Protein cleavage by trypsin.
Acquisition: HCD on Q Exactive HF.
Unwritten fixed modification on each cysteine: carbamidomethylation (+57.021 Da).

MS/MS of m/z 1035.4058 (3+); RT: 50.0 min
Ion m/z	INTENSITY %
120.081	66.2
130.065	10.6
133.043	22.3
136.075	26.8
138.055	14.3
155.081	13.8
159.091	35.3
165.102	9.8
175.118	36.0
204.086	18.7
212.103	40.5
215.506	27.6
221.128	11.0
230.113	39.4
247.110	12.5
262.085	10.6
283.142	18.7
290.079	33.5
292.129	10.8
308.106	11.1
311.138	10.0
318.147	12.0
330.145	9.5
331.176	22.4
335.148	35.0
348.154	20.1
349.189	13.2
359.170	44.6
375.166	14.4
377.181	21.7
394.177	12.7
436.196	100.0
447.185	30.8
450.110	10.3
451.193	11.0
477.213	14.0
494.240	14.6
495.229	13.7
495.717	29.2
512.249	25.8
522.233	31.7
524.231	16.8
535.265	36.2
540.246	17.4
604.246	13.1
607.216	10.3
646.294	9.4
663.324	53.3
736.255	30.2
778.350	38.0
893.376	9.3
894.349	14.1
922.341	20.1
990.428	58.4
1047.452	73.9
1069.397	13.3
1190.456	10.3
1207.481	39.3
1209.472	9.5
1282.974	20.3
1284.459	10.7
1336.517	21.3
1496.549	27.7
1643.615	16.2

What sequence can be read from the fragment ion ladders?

The precursor appears at m/z 1035.4058 with charge 3+; its neutral mass is 3103.196 Da.

Reading from the C-terminal end, the y series starts at water plus a proton (19.018):
y1 175.118: +156.100 = R
y2 335.148: +160.030 = C(+57.02)
y3 436.196: +101.048 = T
y4 535.265: +99.069 = V
y5 663.324: +128.059 = Q
y6 778.350: +115.026 = D
y7 893.376: +115.026 = D
y8 990.428: +97.052 = P
y9 1047.452: +57.024 = G
y10 1207.481: +160.029 = C(+57.02)
y11 1336.517: +129.036 = E
y12 1496.549: +160.032 = C(+57.02)
y13 1643.615: +147.066 = F
End of the y ladder to MH+: 1460.59 = a gap (residues unknown)

The b ions, taken from the N-terminus, build up from a proton (1.007):
b(n) 230.113: +229.106 = a gap (could be Q + T, in either order)
b(n) 377.181: +147.068 = F
b(n) 540.246: +163.065 = Y

The complement of y 1643.615 lies 921.35 from b 540.246: a gap (residues unknown)

Partial sequence: [229.106 Da]FY[921.35 Da]FCECGPDDQVTCR.

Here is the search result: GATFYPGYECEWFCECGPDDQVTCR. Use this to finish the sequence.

229.106 Da is GAT, whose residues add up to 229.106.
921.35 Da is PGYEC[+57.0215]EW, whose residues add up to 921.333.
The whole peptide comes to 3103.188 Da, against 3103.196 measured.

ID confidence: high, 99%
Marked peaks:
- 120.081: Imm-F
- 133.043: Imm-C(cam)
- 136.075: Imm-Y
- 155.081: PG internal
- 159.091: Imm-W
- 175.118: y1
- 212.103: b3-H2O
- 230.113: b3
- 262.085: TC internal
- 283.142: FY-CO internal
- 290.079: EC internal
- 308.106: FC internal
- 311.138: FY internal
- 335.148: y2
- 349.189: a4
- 359.170: b4-H2O
- 377.181: b4
- 436.196: y3
- 447.185: PGYE internal
- 450.110: CEC internal
- 495.717: y8++
- 512.249: a5
- 522.233: b5-H2O
- 524.231: y9++
- 535.265: y4
- 540.246: b5
- 604.246: y10++
- 607.216: PGYEC internal
- 646.294: y5-NH3
- 663.324: y5
- 736.255: PGYECE internal
- 778.350: y6
- 893.376: y7
- 990.428: y8
- 1047.452: y9
- 1190.456: y10-NH3
- 1207.481: y10
- 1282.974: y20++
- 1336.517: y11
- 1496.549: y12
- 1643.615: y13